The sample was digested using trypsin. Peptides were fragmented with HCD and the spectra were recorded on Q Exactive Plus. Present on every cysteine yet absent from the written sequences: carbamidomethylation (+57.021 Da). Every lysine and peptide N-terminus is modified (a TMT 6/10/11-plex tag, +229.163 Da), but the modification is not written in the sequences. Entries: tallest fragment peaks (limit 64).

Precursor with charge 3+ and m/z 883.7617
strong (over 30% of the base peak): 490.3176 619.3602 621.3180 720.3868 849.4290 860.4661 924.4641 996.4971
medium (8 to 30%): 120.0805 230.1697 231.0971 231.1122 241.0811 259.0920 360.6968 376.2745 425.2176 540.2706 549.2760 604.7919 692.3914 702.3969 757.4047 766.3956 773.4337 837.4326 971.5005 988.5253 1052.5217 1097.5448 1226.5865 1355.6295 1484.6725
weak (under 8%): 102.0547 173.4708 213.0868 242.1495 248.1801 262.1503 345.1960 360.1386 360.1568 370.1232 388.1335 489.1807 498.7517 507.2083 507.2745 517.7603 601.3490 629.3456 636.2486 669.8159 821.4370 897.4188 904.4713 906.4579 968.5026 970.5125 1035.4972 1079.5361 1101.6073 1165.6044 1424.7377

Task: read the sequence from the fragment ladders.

A precursor at m/z 883.7617 with charge 3+ means a neutral mass of 2648.263 Da.

y ladder as read from the C-terminus, with water plus a proton (19.018) as the base:
y1 376.2745: +357.2567 = K(+229.16)
y2 490.3176: +114.0431 = N
y3 619.3602: +129.0426 = E
y4 766.3956: +147.0354 = M(+15.99)
y5 837.4326: +71.0370 = A
y6 924.4641: +87.0315 = S
y7 1052.5217: +128.0576 = Q
y8 1165.6044: +113.0827 = L/I
Interval from the last y ion to the full peptide (MH+): 1483.67 = an unresolved gap

b fragments, read from the N-terminus, starting with one proton (1.007):
b? 507.2745: +506.2672 = maybe N + Y, after taking off the terminal +229.16; order not shown
b? 621.3180: +114.0435 = N
b? 720.3868: +99.0688 = V
b? 849.4290: +129.0422 = E
b? 996.4971: +147.0681 = F
b? 1097.5448: +101.0477 = T
b? 1226.5865: +129.0417 = E
b? 1355.6295: +129.0430 = E
b? 1484.6725: +129.0430 = E

The steps fix <gap 506.2672>NVEFTEEELQSAM(ox)ENK, where a mass stands for residues that they leave open. I and L are not distinguished.

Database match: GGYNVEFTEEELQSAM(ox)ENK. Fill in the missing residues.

506.2672 Da is (tmt)-GGY, whose residues add up to 506.269.
Calculated mass 2648.268 Da; observed 2648.263 Da.

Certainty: 0.99
Fragment assignments: 102.05 = immonium E | 120.08 = immonium F | 213.09 = internal TE-H2O | 230.17 = whole tag | 231.10 = internal TE | 241.08 = internal EE-H2O | 242.15 = internal LQ | 259.09 = internal EE | 360.14 = internal TEE | 370.12 = internal EEE-H2O | 376.27 = y_1 | 388.13 = internal EEE | 489.18 = internal TEEE | 490.32 = y_2 | 507.21 = internal EFTE | 507.27 = b_3 | 517.76 = y_7-H2O++ | 601.35 = y_3-H2O | 619.36 = y_3 | 621.32 = b_4 | 692.39 = a_5 | 702.40 = y_4-CH4SO | 720.39 = b_5 | 766.40 = y_4 | 773.43 = y_5-CH4SO | 821.44 = a_6 | 837.43 = y_5 | 849.43 = b_6 | 860.47 = y_6-CH4SO | 906.46 = y_6-H2O | 924.46 = y_6 | 968.50 = a_7 | 988.53 = y_7-CH4SO | 996.50 = b_7 | 1035.50 = y_7-NH3 | 1052.52 = y_7 | 1079.54 = b_8-H2O | 1097.54 = b_8 | 1101.61 = y_8-CH4SO | 1165.60 = y_8 | 1226.59 = b_9 | 1355.63 = b_10 | 1484.67 = b_11